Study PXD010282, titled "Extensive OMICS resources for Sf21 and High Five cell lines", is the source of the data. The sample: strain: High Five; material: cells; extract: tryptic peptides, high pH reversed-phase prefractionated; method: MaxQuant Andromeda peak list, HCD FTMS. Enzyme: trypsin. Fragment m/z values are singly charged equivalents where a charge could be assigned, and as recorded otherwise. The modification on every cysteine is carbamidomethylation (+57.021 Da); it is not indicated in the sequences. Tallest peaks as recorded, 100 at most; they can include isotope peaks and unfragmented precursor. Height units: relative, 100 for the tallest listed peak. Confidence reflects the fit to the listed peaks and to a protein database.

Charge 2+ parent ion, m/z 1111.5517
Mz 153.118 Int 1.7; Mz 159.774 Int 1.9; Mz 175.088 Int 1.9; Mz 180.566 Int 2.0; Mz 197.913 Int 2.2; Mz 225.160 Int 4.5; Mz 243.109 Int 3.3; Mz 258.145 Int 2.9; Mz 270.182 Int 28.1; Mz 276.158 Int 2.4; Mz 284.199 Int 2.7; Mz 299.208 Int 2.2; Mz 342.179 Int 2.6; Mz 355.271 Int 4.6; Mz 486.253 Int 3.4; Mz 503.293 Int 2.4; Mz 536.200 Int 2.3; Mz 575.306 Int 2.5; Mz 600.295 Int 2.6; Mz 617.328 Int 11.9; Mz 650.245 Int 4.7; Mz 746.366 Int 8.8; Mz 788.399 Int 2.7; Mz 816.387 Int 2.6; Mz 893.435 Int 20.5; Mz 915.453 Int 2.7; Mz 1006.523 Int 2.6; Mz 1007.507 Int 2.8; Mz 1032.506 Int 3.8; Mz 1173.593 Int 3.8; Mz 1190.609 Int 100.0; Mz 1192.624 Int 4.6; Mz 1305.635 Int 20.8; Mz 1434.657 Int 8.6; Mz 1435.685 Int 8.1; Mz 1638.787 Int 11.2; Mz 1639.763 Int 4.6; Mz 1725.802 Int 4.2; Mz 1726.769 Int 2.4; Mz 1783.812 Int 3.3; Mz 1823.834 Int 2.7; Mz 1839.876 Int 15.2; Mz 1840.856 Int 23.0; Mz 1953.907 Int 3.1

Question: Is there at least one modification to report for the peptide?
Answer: No, none.

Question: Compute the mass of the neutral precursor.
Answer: Evaluating 2 × (m/z − 1.00728) gives 2221.089 Da.

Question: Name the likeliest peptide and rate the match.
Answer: VGIIGGSGFEDPSLFENQVEK (99%)

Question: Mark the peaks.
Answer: 243.109 = internal-NQ | 258.145 = y2-H2O | 270.182 = b3 | 276.158 = y2 | 284.199 = internal-GII | 342.179 = internal-NQV | 486.253 = y4-NH3 | 503.293 = y4 | 600.295 = y5-NH3 | 617.328 = y5 | 746.366 = y6 | 893.435 = y7 | 1006.523 = y8 | 1032.506 = b11 | 1173.593 = y10-NH3 | 1190.609 = y10 | 1305.635 = y11 | 1434.657 = y12 | 1638.787 = y14 | 1725.802 = y15 | 1839.876 = y17